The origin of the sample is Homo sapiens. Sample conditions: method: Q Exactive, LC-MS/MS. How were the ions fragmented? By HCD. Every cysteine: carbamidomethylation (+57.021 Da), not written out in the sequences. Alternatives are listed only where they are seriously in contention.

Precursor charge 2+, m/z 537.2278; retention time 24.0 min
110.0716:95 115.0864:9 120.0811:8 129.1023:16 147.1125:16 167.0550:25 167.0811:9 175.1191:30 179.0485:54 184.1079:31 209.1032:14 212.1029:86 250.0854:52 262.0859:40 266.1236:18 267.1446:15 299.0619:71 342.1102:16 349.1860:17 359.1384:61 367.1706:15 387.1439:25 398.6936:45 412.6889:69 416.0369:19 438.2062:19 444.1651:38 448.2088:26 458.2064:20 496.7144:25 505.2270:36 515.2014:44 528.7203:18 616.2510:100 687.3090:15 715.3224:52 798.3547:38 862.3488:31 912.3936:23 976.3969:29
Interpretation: PNM(+15.99)VTAGHAC
Conf.: 99%
Share of listed intensity explained: 76%; Source protein: Fructose-bisphosphate aldolase B (ALDOB, P05062); Measured neutral mass: 1072.441 Da
Annotated peaks: [(616.25, "y6"), (110.07, "imm H"), (212.10, "b2"), (412.69, "b8^2"), (359.14, "b3"), (179.05, "y1"), (715.32, "y7"), (250.09, "y2"), (515.20, "y5"), (262.09, "NM(+15.99) internal"), (798.35, "y8-CH4SO"), (444.17, "y4"), (505.23, "p-CH4SO^2"), (184.11, "a2"), (862.35, "y8"), (976.40, "y9"), (448.21, "b9^2"), (387.14, "y3"), (912.39, "y9-CH4SO"), (458.21, "b4"), (266.12, "AGH internal"), (528.72, "p-NH3^2"), (342.11, "b3-NH3"), (367.17, "TAGH internal"), (687.31, "b7"), (209.10, "HA internal")]